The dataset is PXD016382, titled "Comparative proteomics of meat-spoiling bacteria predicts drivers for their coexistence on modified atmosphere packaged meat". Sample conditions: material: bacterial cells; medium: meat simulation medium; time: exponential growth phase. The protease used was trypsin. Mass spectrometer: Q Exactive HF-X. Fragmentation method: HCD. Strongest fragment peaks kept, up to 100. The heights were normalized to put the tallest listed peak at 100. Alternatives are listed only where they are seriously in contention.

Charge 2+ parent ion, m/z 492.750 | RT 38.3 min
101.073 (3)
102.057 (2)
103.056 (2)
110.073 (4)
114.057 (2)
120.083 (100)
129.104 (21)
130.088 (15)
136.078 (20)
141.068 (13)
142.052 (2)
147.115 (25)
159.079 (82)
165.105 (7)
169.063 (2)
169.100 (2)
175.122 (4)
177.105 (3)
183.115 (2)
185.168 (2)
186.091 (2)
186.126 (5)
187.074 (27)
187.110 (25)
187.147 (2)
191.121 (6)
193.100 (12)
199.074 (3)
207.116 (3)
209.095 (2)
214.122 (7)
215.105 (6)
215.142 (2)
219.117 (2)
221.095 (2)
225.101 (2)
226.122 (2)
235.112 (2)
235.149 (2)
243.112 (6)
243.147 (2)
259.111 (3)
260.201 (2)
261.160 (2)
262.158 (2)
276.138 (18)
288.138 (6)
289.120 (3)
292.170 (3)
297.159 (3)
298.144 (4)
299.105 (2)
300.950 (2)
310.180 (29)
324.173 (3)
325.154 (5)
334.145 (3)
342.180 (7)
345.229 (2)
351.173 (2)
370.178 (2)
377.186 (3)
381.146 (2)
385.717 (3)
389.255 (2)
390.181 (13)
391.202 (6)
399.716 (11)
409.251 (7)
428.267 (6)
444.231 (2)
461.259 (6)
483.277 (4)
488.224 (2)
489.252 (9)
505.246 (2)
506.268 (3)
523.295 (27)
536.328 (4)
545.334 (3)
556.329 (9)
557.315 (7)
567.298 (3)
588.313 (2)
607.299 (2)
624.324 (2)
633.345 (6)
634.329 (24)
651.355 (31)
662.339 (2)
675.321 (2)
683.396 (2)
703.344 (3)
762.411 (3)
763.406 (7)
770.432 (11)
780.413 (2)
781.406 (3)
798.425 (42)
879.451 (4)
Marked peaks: 147.115 (y(1)) | 310.180 (y(2)) | 409.251 (y(3)) | 523.295 (y(4)) | 651.355 (y(5)) | 798.425 (y(6)) | 399.716 (y(6)++) | 187.074 (b(2)) | 334.145 (b(3)) | 675.321 (b(6)) | 129.104 (y(1)-H2O) | 130.088 (y(1)-NH3) | 292.170 (y(2)-H2O) | 506.268 (y(4)-NH3) | 634.329 (y(5)-NH3) | 781.406 (y(6)-NH3) | 391.202 (y(6)-NH3++) | 169.063 (b(2)-H2O) | 159.079 (a(2)) | 186.126 (NV-CO internal) | 191.121 (AF-CO internal) | 214.122 (NV internal) | 219.117 (AF internal) | 243.112 (QN internal) | 276.138 (FQ internal) | 342.180 (QNV internal) | 377.186 (NVY internal) | 390.181 (FQN internal) | 489.252 (FQNV internal) | 505.246 (QNVY internal) | 101.073 (imm(Q)) | 120.083 (imm(F)) | 136.078 (imm(Y))
Best hit: DAFQNVYK [firm]
PTMs: none
Theoretical neutral mass: 983.4712 Da
Backbone bonds with an ion: 6 of 7
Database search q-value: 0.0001